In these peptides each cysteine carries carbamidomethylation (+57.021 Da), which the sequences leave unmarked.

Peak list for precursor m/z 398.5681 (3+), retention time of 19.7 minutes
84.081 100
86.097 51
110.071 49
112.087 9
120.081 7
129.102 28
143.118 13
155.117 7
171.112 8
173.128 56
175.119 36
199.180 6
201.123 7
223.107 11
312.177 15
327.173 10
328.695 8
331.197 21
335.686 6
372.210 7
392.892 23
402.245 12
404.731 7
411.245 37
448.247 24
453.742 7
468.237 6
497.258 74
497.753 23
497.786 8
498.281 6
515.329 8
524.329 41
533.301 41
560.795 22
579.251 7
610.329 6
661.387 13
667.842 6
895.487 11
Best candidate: KAVSFHLVHR
Match confidence: almost certain
Precursor mass error: -0.4 ppm
Source protein: Protein LTV1 homolog (LTV1, Q96GA3)
Location: 14-23
Species: Homo sapiens
Precursor neutral mass: 1192.682 Da
Residues the ladder does not order: K1-A2
Peak identities:
84.081 100 Imm-K-NH3
86.097 51 Imm-L/I
110.071 49 Imm-H
112.087 9 Imm-R-NH3
120.081 7 Imm-F
129.102 28 none
143.118 13 int(AV-CO)
155.117 7 none
171.112 8 int(AV)
173.128 56 none
175.119 36 y1
199.180 6 none
201.123 7 none
223.107 11 none
312.177 15 y2
327.173 10 b6-NH3++
328.695 8 none
331.197 21 y5++
335.686 6 b6++
372.210 7 none
392.892 23 precursor-NH3+++
402.245 12 none
404.731 7 y6++
411.245 37 y3
448.247 24 y7++
453.742 7 none
468.237 6 none
497.258 74 none
497.753 23 none
497.786 8 y8++
498.281 6 none
515.329 8 none
524.329 41 y4
533.301 41 b5
560.795 22 none
579.251 7 none
610.329 6 none
661.387 13 y5
667.842 6 none
895.487 11 y7

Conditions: In terms of species, the sample is from Homo sapiens. Sample conditions: strain: HEK293T; material: cells. Digested with trypsin. The spectra were recorded with HCD fragmentation.